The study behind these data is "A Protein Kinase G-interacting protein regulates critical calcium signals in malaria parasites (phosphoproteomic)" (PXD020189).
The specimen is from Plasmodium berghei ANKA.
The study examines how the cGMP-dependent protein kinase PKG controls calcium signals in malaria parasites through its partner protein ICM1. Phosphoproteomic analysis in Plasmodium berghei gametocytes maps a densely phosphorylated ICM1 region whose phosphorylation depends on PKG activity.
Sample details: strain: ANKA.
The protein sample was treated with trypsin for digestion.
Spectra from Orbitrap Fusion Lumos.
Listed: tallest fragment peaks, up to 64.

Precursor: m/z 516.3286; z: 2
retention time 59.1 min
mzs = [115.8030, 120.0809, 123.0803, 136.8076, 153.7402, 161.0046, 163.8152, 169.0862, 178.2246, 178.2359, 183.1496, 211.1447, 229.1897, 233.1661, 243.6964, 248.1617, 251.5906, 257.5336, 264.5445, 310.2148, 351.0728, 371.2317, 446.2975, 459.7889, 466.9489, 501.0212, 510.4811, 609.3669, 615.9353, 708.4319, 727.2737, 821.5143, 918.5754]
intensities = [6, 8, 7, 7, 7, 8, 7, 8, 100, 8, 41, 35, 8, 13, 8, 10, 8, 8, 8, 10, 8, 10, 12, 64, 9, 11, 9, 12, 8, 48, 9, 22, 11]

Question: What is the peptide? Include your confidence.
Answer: IPIVYVVTK
Match confidence: 0.99

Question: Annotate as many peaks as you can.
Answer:
183.1496  a2
211.1447  b2
248.1617  y2
310.2148  int PIV
446.2975  y4
459.7889  y8^2+
609.3669  y5
708.4319  y6
821.5143  y7
918.5754  y8

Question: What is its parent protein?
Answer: Uncharacterized protein (PBANKA_1201100, A0A509ALP0), residues 741 to 749.

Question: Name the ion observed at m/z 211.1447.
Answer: m/z: 211.1447 | Ion: b2 | Description: the first 2 residues (IP), charge 1+

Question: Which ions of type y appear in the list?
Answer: y2, y4, y5, y6, y7 and y8.

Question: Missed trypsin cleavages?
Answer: There are none.